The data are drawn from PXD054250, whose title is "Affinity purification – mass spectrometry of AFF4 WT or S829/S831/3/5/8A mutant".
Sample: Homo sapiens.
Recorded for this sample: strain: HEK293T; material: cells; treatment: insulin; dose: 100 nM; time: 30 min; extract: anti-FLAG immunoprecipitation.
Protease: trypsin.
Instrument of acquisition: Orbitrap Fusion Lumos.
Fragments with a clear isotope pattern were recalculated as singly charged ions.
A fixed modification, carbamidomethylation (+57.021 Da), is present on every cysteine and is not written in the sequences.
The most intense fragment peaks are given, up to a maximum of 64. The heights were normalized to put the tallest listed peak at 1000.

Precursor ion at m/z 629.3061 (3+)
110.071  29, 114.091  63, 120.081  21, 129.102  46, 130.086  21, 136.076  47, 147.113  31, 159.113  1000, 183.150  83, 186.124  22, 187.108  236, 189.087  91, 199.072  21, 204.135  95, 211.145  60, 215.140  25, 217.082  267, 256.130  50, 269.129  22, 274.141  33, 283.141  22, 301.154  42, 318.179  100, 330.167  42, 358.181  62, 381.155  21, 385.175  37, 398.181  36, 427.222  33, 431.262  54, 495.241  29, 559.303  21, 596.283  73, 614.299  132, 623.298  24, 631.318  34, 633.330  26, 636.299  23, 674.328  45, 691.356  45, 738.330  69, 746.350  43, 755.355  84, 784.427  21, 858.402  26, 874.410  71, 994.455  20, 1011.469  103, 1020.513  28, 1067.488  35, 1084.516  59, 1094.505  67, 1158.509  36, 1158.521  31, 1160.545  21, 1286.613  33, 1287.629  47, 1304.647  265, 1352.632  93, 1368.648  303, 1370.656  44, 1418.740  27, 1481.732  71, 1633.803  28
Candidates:
1. SVSELPIMHQDW[+31.9898]LNGK, toss-up
Precursor neutral mass: 1884.896 Da
Annotation:
110.071  29 imm H, 114.091  63 unknown, 120.081  21 unknown, 129.102  46 y1-H2O, 130.086  21 y1-NH3, 136.076  47 unknown, 147.113  31 y1, 159.113  1000 a2, 183.150  83 int. LP-CO, 186.124  22 y2-H2O, 187.108  236 b2, 189.087  91 int. SE-CO, 199.072  21 int. SE-H2O, 204.135  95 y2, 211.145  60 int. LP, 215.140  25 unknown, 217.082  267 int. SE, 256.130  50 b3-H2O, 269.129  22 unknown, 274.141  33 b3, 283.141  22 unknown, 301.154  42 y3-NH3, 318.179  100 y3, 330.167  42 int. SEL, 358.181  62 unknown, 381.155  21 int. HQD, 385.175  37 b4-H2O, 398.181  36 unknown, 427.222  33 int. SELP, 431.262  54 y4, 495.241  29 unknown, 559.303  21 unknown, 596.283  73 unknown, 614.299  132 unknown, 623.298  24 unknown, 631.318  34 unknown, 633.330  26 unknown, 636.299  23 unknown, 674.328  45 unknown, 691.356  45 unknown, 738.330  69 unknown, 746.350  43 y6-H2O, 755.355  84 unknown, 784.427  21 unknown, 858.402  26 unknown, 874.410  71 y7-H2O, 994.455  20 unknown, 1011.469  103 y8-H2O, 1020.513  28 unknown, 1067.488  35 unknown, 1084.516  59 unknown, 1094.505  67 unknown, 1158.509  36 unknown, 1158.521  31 unknown, 1160.545  21 unknown, 1286.613  33 unknown, 1287.629  47 unknown, 1304.647  265 unknown, 1352.632  93 unknown, 1368.648  303 unknown, 1370.656  44 y11, 1418.740  27 unknown, 1481.732  71 unknown, 1633.803  28 unknown